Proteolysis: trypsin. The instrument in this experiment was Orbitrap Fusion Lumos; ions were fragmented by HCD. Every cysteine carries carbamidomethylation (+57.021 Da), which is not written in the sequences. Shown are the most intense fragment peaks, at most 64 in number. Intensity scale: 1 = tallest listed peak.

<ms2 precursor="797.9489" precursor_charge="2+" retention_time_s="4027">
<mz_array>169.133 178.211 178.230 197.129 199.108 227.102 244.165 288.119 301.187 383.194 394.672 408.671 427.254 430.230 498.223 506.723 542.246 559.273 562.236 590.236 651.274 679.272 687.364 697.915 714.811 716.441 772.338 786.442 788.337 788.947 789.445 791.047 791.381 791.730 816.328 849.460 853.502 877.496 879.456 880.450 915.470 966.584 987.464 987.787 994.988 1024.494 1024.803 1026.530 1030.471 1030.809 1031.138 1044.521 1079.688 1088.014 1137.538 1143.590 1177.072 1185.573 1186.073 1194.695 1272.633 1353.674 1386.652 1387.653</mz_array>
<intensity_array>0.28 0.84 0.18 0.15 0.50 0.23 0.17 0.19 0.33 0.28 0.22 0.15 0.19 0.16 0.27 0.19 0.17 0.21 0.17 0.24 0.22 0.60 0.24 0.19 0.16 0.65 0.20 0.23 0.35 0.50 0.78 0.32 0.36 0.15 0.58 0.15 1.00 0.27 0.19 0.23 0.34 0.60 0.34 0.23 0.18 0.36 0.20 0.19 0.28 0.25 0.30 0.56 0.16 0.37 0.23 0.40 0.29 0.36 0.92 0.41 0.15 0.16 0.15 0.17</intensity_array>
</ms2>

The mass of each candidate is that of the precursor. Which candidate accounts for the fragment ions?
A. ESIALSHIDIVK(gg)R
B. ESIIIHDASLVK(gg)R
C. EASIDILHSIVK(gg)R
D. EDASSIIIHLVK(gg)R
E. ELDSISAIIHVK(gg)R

C, that is, EASIDILHSIVK(gg)R. Matched b and y ion counts: 1 for A, 2 for B, 8 for C, 0 for D and 0 for E.

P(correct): 0.99
Explained peaks: 288.119 b3; 383.194 b4-H2O; 427.254 y6²⁺; 498.223 b5-H2O; 697.915 y11²⁺; 716.441 y5; 788.947 prec-H2O²⁺; 789.445 prec-NH3²⁺; 853.502 y6; 879.456 b8; 966.584 y7; 1194.695 y9